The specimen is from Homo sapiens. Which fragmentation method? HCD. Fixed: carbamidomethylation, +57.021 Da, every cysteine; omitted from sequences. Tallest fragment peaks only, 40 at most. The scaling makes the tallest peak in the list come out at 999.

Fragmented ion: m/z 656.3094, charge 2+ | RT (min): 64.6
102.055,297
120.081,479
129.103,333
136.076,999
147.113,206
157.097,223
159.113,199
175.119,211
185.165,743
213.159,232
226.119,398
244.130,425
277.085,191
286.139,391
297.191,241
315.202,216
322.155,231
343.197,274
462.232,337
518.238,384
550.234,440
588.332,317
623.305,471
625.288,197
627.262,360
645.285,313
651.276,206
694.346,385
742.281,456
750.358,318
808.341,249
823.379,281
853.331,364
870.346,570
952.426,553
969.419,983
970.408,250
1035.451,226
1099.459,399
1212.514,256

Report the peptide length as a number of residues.
The peptide has 12 residues.

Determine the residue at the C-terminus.
The residue is lysine (K).

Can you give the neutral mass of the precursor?
A neutral mass of 1310.604 Da follows from (m/z − 1.00728) × 2.

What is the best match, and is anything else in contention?
VGSVVQDYDSDK
Probability correct: 0.99

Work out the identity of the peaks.
y(1) = 147.113 | y(5) = 627.262 | y(6) = 742.281 | y(7) = 870.346 | y(8) = 969.419 | b(2) = 157.097 | b(3) = 244.130 | b(4) = 343.197 | b(3)-H2O = 226.119 | a(2) = 129.103 | a(4) = 315.202 | immonium Y = 136.076

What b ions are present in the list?
b2, b3 and b4.

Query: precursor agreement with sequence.
Expected m/z 656.3068; deviation +4.0 ppm.

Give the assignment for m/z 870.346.
The peak at m/z 870.346 is the ion y(7), which here means the last 7 residues (QDYDSDK), charge 1+.

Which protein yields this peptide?
Copine-1 (CPNE1, Q99829), residues 323 to 334.